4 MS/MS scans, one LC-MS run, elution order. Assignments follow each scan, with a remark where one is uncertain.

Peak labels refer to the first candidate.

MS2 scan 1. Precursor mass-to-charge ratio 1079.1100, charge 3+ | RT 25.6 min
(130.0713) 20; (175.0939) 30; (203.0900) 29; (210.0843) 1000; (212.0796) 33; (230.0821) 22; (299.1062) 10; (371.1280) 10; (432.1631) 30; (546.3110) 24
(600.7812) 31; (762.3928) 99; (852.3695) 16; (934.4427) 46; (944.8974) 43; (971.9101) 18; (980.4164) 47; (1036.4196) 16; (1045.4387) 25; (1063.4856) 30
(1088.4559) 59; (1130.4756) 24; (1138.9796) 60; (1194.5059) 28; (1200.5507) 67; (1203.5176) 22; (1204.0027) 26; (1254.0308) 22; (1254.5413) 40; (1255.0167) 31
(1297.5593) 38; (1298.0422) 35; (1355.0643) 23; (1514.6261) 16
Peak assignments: 1063.4856 (y9) | 1045.4387 (y9-H2O) | 1297.5593 (y11-H2O) | 1036.4196 (y18-NH3(2+)) | 1130.4756 (b11-NH3)
Top hit: PLMANDSTETSEAGEEEEDHEGDSENKER
Estimated confidence: tentative, 60%

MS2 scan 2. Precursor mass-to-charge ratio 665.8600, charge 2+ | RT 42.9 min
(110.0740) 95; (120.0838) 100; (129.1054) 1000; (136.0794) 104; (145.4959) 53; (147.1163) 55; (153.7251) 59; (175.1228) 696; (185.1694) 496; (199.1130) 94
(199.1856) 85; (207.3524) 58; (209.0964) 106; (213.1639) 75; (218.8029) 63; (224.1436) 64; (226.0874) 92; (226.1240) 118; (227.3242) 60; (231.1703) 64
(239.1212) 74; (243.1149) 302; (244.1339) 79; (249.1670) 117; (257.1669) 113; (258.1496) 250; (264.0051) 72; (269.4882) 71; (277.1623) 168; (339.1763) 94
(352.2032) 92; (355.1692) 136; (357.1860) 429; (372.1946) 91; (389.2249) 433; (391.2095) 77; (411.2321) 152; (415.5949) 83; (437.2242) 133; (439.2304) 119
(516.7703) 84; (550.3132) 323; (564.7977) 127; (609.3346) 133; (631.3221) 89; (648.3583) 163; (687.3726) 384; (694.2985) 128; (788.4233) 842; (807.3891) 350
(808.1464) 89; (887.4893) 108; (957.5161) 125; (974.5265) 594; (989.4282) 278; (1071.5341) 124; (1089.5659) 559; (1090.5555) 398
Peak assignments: 887.4893 (y7) | 391.2095 (b7(2+)) | 1071.5341 (y9-H2O) | 110.0740 (Imm-H) | 120.0838 (Imm-F)
Top hit: IKDSVTHLFDR
Estimated confidence: tentative, 45%
Other contenders: KDSVSNIPTEIK, doubtful, 15%
More than one sequence is compatible with the scan.

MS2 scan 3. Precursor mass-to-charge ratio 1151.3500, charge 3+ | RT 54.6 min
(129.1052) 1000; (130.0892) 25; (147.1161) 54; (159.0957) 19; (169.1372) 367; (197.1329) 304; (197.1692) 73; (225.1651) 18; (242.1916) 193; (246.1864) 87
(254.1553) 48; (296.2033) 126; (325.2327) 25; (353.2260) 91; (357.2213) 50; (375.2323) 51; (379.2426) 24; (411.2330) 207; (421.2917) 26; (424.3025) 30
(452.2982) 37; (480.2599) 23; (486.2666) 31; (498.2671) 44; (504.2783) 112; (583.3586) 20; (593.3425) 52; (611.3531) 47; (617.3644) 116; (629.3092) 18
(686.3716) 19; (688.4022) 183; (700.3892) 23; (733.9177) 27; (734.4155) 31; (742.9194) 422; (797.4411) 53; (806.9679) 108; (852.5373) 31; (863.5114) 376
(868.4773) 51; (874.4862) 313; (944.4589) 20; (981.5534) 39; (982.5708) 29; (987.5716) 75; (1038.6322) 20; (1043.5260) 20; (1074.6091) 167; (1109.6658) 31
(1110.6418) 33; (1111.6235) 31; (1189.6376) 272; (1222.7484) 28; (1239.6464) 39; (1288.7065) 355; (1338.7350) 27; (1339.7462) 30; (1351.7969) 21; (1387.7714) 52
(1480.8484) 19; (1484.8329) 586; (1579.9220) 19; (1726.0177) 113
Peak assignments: 1387.7714 (y12) | 982.5708 (y17-H2O(2+))
Top hit: RGVVEKLIGLYNQKKIKPVVDSLWALEEVK
Estimated confidence: tentative, 60%

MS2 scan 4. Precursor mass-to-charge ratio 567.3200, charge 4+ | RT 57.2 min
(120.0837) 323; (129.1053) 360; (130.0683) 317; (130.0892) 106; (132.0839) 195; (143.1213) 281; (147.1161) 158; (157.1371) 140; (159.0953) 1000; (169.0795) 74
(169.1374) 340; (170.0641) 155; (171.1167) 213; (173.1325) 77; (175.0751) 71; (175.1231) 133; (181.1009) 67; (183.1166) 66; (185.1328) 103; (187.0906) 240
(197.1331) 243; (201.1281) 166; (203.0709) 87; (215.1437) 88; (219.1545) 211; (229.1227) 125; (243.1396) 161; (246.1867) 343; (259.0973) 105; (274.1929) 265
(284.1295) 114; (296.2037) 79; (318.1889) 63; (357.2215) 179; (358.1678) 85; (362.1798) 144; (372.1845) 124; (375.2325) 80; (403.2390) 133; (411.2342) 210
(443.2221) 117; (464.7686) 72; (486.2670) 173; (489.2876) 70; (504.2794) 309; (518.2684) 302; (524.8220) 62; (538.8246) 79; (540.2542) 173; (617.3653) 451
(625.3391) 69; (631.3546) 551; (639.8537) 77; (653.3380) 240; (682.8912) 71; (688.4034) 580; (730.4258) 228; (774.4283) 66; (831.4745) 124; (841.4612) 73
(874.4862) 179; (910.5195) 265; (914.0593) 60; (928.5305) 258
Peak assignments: 631.3546 (b16(3+)) | 688.4034 (b12-NH3(2+))
Top hit: [+42.0106]-NQKKIKPVVDSLWALEEVK
Estimated confidence: tentative, 50%
Other contenders: PAAEDVHRLLTYLRLQSQR, doubtful, 15%
More than one sequence is compatible with the scan.

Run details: Taxonomy: Homo sapiens. Spectra were acquired by HCD fragmentation.